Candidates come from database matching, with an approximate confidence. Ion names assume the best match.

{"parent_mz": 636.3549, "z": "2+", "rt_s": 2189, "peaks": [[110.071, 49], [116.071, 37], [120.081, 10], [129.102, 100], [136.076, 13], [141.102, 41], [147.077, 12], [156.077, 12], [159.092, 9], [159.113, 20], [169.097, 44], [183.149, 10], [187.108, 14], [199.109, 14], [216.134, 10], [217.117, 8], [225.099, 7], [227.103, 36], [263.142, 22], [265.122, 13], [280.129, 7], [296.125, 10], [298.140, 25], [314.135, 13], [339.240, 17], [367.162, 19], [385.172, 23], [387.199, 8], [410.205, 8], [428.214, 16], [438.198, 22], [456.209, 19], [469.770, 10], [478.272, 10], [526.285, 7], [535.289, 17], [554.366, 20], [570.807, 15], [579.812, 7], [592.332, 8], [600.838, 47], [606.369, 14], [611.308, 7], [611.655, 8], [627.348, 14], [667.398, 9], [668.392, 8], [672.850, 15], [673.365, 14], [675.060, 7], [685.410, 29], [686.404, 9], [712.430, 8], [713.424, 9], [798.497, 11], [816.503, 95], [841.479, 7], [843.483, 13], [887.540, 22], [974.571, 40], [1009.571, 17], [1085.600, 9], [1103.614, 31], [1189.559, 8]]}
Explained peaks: {"141.102": "a2", "169.097": "b2", "199.109": "internal PE-CO", "216.134": "internal KS", "227.103": "internal PE", "263.142": "y2", "280.129": "b3-H2O", "296.125": "internal PES-H2O", "298.140": "b3", "314.135": "internal PES", "339.240": "internal PLK", "367.162": "b4-H2O", "385.172": "b4", "428.214": "a5", "438.198": "b5-H2O", "456.209": "b5", "478.272": "y4", "554.366": "internal PLKSK", "570.807": "b11++", "600.838": "y11++", "606.369": "y5", "627.348": "p-H2O++", "685.410": "internal PLKSKM", "798.497": "y7-H2O", "816.503": "y7", "887.540": "y8", "974.571": "y9", "1009.571": "b10", "1085.600": "y10-H2O", "1103.614": "y10"}
Leading candidate: APESAPLKSKMI
Estimated confidence: very strong, 99%
Modifications: none; Chemical formula: C56H98N14O17S; Calculated mass: 1270.6955 Da; Precursor mass error: -0.2 ppm; Intensity explained: 59%; Bond coverage: 9 of 11; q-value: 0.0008; Observed mass: 1270.695 Da

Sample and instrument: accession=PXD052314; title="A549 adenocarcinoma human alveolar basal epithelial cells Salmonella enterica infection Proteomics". Species in the dataset: Escherichia coli and Homo sapiens. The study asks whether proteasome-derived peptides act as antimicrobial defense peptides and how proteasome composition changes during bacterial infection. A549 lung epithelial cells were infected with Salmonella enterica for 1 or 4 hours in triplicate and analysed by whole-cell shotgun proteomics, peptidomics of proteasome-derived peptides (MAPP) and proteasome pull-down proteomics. Conditions of this sample: strain: A549; material: cells. Which protease was used? None; the peptides were measured undigested. Instrument: Orbitrap Exploris 480; fragmentation: HCD.